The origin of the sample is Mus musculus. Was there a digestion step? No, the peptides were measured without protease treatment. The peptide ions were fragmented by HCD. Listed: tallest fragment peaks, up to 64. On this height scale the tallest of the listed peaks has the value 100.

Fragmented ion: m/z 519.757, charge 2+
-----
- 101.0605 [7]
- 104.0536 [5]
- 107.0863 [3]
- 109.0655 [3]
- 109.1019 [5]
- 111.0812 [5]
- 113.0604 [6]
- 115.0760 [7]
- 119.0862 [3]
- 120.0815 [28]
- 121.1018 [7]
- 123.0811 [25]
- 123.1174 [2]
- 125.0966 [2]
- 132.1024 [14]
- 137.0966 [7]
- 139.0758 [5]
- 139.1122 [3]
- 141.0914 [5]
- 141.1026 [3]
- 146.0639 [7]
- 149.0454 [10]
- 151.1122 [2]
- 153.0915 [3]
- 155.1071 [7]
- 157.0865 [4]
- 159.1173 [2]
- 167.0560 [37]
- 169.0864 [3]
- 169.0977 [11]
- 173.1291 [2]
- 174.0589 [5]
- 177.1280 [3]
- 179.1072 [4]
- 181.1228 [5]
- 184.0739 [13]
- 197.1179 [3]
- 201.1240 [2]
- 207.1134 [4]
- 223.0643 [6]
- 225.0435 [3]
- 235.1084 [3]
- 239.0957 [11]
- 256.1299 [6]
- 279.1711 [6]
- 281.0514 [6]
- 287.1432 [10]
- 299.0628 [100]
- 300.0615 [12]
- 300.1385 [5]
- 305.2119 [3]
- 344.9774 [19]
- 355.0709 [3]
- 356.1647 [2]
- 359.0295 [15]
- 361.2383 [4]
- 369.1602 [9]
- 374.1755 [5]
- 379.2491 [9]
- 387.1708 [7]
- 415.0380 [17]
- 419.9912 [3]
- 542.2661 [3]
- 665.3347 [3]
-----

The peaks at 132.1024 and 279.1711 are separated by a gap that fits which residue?
The difference is 147.0687, which corresponds to phenylalanine (F), residue mass 147.0684.

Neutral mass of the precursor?
A neutral mass of 1037.499 Da follows from (m/z − 1.00728) × 2.

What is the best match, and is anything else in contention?
[Acetyl]-MLSPAMSFL
Estimated probability: 0.99

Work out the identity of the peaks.
* 104.05 = imm. M
* 120.08 = imm. F
* 132.10 = y1
* 146.06 = a1
* 174.06 = b1
* 279.17 = y2
* 287.14 = b2
* 356.16 = b3-H2O
* 374.18 = b3
* 542.27 = b5
* 665.33 = y6

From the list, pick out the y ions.
y1, y2 and y6.